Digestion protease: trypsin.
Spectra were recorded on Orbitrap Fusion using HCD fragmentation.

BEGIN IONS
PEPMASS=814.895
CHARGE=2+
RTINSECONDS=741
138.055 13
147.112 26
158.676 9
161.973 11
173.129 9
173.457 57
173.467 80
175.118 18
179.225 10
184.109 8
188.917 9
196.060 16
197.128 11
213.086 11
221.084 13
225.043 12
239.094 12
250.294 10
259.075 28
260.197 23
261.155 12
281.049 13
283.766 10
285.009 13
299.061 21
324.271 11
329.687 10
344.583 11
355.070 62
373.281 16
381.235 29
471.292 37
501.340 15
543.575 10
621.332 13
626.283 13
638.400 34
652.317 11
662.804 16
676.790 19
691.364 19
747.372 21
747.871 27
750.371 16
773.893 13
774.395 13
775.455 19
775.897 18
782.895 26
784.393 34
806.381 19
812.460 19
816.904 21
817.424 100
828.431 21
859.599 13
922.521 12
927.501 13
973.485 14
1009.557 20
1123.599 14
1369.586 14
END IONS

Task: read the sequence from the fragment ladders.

The precursor, m/z 814.895 with charge state 2+, has neutral mass 1627.775 Da.

y series | from C-terminus | start H2O + H+ (19.018):
y1 147.112: +128.094 = K
y2 260.197: +113.085 = L/I
y3 373.281: +113.084 = L/I
y4 501.340: +128.059 = Q
y5 638.400: +137.060 = H
y6 775.455: +137.055 = H
y7 922.521: +147.066 = F
y8 1009.557: +87.036 = S
y9 1123.599: +114.042 = N
From: last y ion; to: whole peptide (MH+); difference: 505.18 = a stretch of undetermined residues

Reading, N- to C-terminus: [505.18]NSFHHQLLK (unresolved stretches are given as masses). L stands for leucine or isoleucine, which have the same mass.

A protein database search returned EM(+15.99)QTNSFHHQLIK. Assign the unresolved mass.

EM(+15.99)QT accounts for the 505.18 gap (calc. 505.184).
Peptide mass: 1627.778 Da (calculated).

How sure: 99%
Assignments: y1 +K = 147.112; y2 +I = 260.197; y3 +L = 373.281; y4 +Q = 501.340; y5 +H = 638.400; y6 +H = 775.455; y7 +F = 922.521; y8 +S = 1009.557; y9 +N = 1123.599; y12²⁺ +M(+15.99)QT = 750.371; b11 = 1369.586; b2-CH4SO = 213.086; b2-H2O = 259.075; b11-NH3²⁺ = 676.790; parent-CH4SO²⁺ = 782.895; parent-NH3²⁺ = 806.381